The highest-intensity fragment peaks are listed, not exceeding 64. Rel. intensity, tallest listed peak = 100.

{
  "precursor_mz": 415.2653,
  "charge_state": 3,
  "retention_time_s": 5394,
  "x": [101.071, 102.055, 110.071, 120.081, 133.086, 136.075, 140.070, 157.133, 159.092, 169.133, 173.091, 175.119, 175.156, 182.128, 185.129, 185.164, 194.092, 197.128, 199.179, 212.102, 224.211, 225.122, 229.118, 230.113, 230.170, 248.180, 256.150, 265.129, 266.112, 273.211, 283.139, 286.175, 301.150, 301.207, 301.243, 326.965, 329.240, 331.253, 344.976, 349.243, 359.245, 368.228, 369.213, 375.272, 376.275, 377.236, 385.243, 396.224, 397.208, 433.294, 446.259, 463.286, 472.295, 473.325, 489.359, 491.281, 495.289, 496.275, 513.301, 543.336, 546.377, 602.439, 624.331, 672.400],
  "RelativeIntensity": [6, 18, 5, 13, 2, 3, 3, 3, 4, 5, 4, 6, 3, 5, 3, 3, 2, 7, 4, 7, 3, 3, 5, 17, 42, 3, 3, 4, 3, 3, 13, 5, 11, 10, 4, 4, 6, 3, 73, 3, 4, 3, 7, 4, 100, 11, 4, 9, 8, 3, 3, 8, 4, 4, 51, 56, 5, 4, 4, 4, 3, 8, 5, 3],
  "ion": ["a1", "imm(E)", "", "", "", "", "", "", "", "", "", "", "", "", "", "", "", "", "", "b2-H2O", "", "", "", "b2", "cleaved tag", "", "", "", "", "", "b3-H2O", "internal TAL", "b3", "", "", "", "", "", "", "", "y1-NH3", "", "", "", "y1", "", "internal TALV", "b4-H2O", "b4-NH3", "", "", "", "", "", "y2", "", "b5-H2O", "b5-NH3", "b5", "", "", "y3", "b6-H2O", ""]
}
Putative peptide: QTALVELLK[+229.1629] (0.99)
Theoretical neutral mass: 1242.7750 Da
Precursor error: -0.8 ppm
Share of listed intensity explained: 50%
Cleavages seen: 6 of 8
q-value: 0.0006

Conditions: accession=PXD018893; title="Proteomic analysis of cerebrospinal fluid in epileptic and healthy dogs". Species: Canis lupus familiaris. Sample details: material: cerebrospinal fluid. The proteins underwent trypsin digestion. These spectra were measured on Q Exactive Plus.